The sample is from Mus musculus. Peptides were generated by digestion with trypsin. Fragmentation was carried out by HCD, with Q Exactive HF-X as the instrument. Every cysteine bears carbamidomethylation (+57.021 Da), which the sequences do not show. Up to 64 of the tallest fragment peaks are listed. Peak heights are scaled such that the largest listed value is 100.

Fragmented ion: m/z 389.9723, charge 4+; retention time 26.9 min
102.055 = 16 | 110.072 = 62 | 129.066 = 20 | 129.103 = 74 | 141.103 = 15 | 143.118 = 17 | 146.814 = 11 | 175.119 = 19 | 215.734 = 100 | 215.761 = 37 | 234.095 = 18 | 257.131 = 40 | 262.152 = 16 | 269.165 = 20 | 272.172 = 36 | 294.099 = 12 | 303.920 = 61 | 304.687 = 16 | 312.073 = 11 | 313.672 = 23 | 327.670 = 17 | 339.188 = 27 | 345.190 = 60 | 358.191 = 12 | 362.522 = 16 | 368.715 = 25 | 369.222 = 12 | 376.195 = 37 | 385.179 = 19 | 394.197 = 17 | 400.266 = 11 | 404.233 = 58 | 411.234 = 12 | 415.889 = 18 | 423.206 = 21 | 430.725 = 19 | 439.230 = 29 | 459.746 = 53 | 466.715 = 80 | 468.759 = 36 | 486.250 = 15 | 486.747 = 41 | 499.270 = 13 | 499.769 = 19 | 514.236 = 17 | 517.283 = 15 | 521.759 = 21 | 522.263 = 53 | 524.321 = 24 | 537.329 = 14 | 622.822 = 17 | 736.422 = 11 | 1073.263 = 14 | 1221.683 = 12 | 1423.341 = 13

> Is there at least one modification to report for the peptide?
No, nothing to report.

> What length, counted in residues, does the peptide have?
The peptide is 16 residues long.

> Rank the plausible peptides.
LKAPGGPEAGAAHKPR (confidence 0.99)

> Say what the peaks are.
102.055: imm. E, 110.072: imm. H, 175.119: y1+, 269.165: y4++, 272.172: y2+, 304.687: y5++, 345.190: y10+++, 368.715: y7++, 400.266: y3+, 404.233: y8++, 411.234: b9++, 439.230: y14+++, 459.746: y9-H2O++, 468.759: y9++, 517.283: y10++, 524.321: b6+, 537.329: y4+, 622.822: y13++, 736.422: y7+

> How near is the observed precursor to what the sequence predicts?
With a calculated m/z of 389.9719, the error comes to +1.1 ppm.

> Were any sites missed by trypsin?
1 missed, following K2.